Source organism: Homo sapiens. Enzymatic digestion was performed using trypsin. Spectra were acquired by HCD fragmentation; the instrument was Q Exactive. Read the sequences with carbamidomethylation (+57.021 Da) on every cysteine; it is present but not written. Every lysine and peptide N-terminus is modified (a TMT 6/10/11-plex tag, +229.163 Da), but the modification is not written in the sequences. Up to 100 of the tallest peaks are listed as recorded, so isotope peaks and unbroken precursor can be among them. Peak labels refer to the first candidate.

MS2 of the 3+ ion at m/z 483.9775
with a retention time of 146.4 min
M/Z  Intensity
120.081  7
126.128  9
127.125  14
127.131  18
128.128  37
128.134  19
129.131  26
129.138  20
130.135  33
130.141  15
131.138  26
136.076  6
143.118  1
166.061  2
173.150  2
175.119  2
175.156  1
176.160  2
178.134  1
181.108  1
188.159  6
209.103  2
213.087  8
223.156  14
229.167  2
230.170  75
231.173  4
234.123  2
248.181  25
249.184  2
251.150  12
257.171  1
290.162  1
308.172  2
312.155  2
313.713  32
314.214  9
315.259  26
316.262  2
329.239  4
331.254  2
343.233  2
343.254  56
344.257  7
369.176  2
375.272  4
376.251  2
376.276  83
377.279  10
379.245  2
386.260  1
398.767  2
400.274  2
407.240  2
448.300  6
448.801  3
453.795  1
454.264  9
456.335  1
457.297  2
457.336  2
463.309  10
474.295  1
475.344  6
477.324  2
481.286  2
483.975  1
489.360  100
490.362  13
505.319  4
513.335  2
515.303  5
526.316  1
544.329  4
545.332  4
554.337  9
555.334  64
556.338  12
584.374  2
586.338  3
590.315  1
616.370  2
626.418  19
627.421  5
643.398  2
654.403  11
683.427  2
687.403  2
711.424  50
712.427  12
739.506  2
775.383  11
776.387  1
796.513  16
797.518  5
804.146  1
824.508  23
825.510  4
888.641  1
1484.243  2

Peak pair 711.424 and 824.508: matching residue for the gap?
That is a gap of 113.084, so it matches leucine or isoleucine (L/I) (residue mass 113.084).

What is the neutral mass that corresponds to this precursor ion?
By the relation M = (m/z − 1.00728) × 3, M is 1448.911 Da.

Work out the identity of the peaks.
mz,ion
376.276,y_1 +K
489.360,y_2 +L
626.418,y_3 +H
313.713,y_3^2
739.506,y_4 +L
398.767,y_5^2 +G
448.300,y_6^2 +V
554.337,y_8^2 +PD
343.254,b_1 +I
555.334,b_3 +PD
654.403,b_4 +V
711.424,b_5 +G
824.508,b_6 +L
481.286,b_7^2 +H
545.332,y_8-H2O^2
315.259,a_1
683.427,a_5
796.513,a_6
483.975,prec^3
213.087,internal PD
223.156,internal LH-CO
251.150,internal LH
308.172,internal GLH
312.155,internal PDV
369.176,internal PDVG
407.240,internal VGLH
230.170,intact tag
126.128,tag reporter
127.125,tag reporter
127.131,tag reporter
128.128,tag reporter
128.134,tag reporter
129.131,tag reporter
129.138,tag reporter
130.135,tag reporter
130.141,tag reporter
131.138,tag reporter
231.173,intact tag iso1
314.214,y_3^2 iso1
316.262,a_1 iso1
344.257,b_1 iso1
377.279,y_1 iso1
448.801,y_6^2 iso1
490.362,y_2 iso1
556.338,b_3 iso1
627.421,y_3 iso1
712.427,b_5 iso1
797.518,a_6 iso1
825.510,b_6 iso1

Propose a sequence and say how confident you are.
IPDVGLHLK
Confidence: 99%

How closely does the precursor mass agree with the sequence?
The expected m/z is 483.9780, making the error -1.0 ppm.